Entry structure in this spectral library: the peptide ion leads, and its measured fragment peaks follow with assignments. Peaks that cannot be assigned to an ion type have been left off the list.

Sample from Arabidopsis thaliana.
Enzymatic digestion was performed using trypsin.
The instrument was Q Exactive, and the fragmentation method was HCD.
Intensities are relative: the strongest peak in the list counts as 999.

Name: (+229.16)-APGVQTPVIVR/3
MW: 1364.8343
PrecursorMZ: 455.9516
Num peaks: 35
155.082 37 int PG
158.092 35 y1-NH3
169.133 159 int PV-CO
175.119 260 y1
185.164 48 int VI-CO
197.128 198 int PV
213.159 53 int VI
230.169 105 tag ion
254.149 37 int PGV
257.161 73 y2-NH3
273.212 100 a1
274.187 104 y2
292.199 142 y5++
298.176 30 int TPV
301.207 424 b1
310.212 98 int PVI
370.245 55 y3-NH3
382.208 32 int PGVQ
387.271 273 y3
398.260 42 b2
427.286 80 a3
486.339 258 y4
526.354 392 a4
554.349 708 b4
566.365 56 y5-NH3
583.392 999 y5
654.411 45 a5
666.422 22 y6-H2O
667.417 16 y6-NH3
682.408 243 b5
684.439 207 y6
783.458 31 b6
794.485 67 y7-H2O
795.478 89 y7-NH3
812.498 65 y7
Estimated probability: 99%

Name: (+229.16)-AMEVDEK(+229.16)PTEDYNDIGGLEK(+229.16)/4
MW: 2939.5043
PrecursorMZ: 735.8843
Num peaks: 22
136.074 86 Imm-Y
171.111 76 int IG
230.171 334 tag ion
301.203 72 b1
376.277 440 y1
505.319 700 y2
561.286 87 b3
618.392 105 y3
631.345 890 b7++
675.417 226 y4
720.275 84 int PTEDYN
730.393 150 b9++
732.444 895 y5
775.385 104 b5
794.913 127 b10++
852.426 579 b11++
933.952 173 b12++
960.567 68 y7
1039.467 101 b14-H2O++
1039.974 142 b14-NH3++
1048.499 999 b14++
1162.053 78 b17++
Estimated probability: 99%